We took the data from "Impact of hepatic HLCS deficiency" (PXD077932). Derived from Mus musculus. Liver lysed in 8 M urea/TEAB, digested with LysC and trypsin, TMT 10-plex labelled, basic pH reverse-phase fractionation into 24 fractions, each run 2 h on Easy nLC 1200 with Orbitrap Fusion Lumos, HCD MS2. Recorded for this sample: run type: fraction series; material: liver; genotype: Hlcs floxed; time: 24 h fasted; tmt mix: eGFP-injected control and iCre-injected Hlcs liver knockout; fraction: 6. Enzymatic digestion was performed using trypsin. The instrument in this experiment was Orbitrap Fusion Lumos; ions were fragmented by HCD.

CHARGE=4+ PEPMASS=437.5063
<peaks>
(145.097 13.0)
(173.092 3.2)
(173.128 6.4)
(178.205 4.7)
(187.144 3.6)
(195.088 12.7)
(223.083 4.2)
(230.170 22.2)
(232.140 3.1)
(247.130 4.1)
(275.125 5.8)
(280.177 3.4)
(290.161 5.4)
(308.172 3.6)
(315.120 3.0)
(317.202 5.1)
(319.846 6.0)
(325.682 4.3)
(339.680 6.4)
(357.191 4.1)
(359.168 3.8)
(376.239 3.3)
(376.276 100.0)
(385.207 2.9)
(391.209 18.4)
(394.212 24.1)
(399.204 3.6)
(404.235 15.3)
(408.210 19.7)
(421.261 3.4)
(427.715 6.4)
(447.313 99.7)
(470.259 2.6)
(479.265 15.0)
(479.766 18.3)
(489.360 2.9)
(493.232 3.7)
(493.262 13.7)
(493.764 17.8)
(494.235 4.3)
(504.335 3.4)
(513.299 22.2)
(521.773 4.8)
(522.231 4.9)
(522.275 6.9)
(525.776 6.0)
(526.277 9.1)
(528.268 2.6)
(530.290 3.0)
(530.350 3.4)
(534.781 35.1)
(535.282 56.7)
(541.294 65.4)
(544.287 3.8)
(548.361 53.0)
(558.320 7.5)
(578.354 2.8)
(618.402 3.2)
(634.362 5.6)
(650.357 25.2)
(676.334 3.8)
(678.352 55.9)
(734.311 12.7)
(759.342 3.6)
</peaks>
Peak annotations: y1 376.28; y2 447.31; y3 548.36; b1 317.20; b2 404.24; b3 541.29; b4 678.35; b4^2 339.68; b5^2 408.21; b7^2 493.26; y3-H2O 530.35; b5-H2O^2 399.20; b6-H2O^2 427.72; b8-H2O^2 534.78; a2 376.24; a3 513.30; a4 650.36; TA-CO internal 145.10; TA internal 173.09; HG internal 195.09; HH-CO internal 247.13; HH internal 275.13; HGL internal 308.17; tag ion 230.17
Match: (+229.16)-SSHHHGLTITAK(+229.16)
Est. probability: 0.99
PTMs: a TMT 6/10/11-plex tag on the N-terminus and a TMT 6/10/11-plex tag on K12
Molecular formula: C71[13C]8H129N21[15N]2O21
Theoretical neutral mass: 1745.9942 Da
Precursor mass error: +1.1 ppm
Matched intensity: 66%
Organism: Mus musculus
Observed mass: 1745.996 Da
Order not shown by the fragments: G6-L7, T8-I9